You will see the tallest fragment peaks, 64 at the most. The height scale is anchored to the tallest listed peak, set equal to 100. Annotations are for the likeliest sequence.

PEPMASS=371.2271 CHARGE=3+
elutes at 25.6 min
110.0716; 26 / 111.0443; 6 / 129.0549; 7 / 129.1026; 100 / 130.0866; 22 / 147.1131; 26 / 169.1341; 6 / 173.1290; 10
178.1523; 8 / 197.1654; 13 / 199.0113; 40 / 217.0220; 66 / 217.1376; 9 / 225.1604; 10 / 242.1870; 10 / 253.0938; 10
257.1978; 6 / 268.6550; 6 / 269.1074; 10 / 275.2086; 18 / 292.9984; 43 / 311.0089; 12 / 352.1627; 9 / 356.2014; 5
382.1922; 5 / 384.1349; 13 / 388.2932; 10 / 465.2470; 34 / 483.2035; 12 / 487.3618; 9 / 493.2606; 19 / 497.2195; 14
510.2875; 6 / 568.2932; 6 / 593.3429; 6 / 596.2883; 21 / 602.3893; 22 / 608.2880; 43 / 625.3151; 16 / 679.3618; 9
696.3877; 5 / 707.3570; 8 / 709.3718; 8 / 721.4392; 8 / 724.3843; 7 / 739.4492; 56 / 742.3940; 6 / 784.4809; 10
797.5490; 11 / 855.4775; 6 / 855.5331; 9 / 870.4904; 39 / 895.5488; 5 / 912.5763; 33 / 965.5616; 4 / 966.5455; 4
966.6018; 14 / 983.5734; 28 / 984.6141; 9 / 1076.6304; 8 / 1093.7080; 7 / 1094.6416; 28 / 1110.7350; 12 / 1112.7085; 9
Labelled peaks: {"147.1131": "y1 +K", "275.2086": "y2 +K", "388.2932": "y3 +I", "487.3618": "y4 +V", "602.3893": "y5 +D", "739.4492": "y6 +H", "870.4904": "y7 +M", "983.5734": "y8 +I", "242.1870": "b2 +KI", "510.2875": "b4 +MH", "625.3151": "b5 +D", "724.3843": "b6 +V", "965.5616": "b8 +IK", "129.1026": "y1-H2O", "130.0866": "y1-NH3", "257.1978": "y2-H2O", "721.4392": "y6-H2O", "966.5455": "y8-NH3", "225.1604": "b2-NH3", "356.2014": "b3-NH3", "493.2606": "b4-NH3", "608.2880": "b5-NH3", "707.3570": "b6-NH3", "696.3877": "a6", "352.1627": "internal-HDV", "382.1922": "internal-IMH", "384.1349": "internal-MHD", "465.2470": "internal-HDVI", "483.2035": "internal-MHDV", "497.2195": "internal-IMHD", "110.0716": "immonium H"}
Best match: KIMHDVIKK
Confidence in the match: 99%
Modifications: none
Chemical formula: C50H90N14O12S
Share of listed intensity explained: 56%
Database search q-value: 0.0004
From protein: Syntaxin-binding protein 1 (STXBP1, P61764)
Location: 13-21
Precursor neutral mass: 1110.659 Da

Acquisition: Sample source (organism): Homo sapiens. Protease treatment was omitted before the peptides were measured. Data acquired on Q Exactive HF.